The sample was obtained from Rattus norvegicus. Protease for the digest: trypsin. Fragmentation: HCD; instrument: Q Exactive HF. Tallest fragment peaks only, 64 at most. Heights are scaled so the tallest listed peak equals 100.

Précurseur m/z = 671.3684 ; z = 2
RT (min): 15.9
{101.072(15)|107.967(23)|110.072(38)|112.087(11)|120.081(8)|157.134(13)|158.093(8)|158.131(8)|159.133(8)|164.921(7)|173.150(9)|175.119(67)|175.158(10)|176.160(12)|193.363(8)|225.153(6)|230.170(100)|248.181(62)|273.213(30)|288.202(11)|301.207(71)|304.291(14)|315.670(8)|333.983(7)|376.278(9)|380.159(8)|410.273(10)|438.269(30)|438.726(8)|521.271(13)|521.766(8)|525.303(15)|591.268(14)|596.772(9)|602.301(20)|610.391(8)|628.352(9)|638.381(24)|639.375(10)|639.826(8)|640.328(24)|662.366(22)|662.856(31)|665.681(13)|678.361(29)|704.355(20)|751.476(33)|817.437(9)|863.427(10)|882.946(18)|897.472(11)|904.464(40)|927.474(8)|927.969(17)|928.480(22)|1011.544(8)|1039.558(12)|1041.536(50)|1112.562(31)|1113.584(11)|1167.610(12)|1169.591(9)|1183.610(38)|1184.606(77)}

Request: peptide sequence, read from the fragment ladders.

With a charge of 2+, the precursor at m/z 671.3684 amounts to 1340.722 Da as a neutral molecule.

y-ion ladder, read starting at the C-terminus, from H2O plus a proton (19.018):
y1 175.119: +156.101 = R
y 591.268: +416.149 = residues not identified by this step
y 704.355: +113.087 = L/I
y 817.437: +113.082 = L/I
y 904.464: +87.027 = S
y 1041.536: +137.072 = H
From the last y ion to the intact peptide (MH+): 300.19 = A with the terminal +229.16

b ions: N-terminus first, starting mass one proton (1.007):
b1 301.207: +300.200 = A with the terminal +229.16
b2 438.269: +137.062 = H
b3 525.303: +87.034 = S
b4 638.381: +113.078 = L/I
b5 751.476: +113.095 = L/I
b7 1039.558: +288.082 = a gap consistent with C(+57.02) + Q
b8 1167.610: +128.052 = Q
How far from the last b ion to MH+ minus water? 156.11 = R

Partial sequence: [TMT6plex]-AHSLL<gap 288.082>QR. L = Leu or Ile.

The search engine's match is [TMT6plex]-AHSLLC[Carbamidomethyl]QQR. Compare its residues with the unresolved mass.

C[Carbamidomethyl]Q accounts for the 288.082 gap (calc. 288.089).
Its calculated mass is 1340.719 Da, and the precursor gives 1340.722.

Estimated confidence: 99%
Fragment matches:
- 101.07: imm(Q)
- 110.07: imm(H)
- 112.09: imm(R-NH3)
- 158.09: y1-NH3
- 175.12: y1
- 230.17: intact tag
- 273.21: a1
- 301.21: b1
- 410.27: a2
- 438.27: b2
- 521.27: y8++
- 525.30: b3
- 591.27: y4
- 610.39: a4
- 638.38: b4
- 662.37: prec-H2O++
- 662.86: prec-NH3++
- 704.36: y5
- 751.48: b5
- 817.44: y6
- 904.46: y7
- 1039.56: b7
- 1041.54: y8
- 1167.61: b8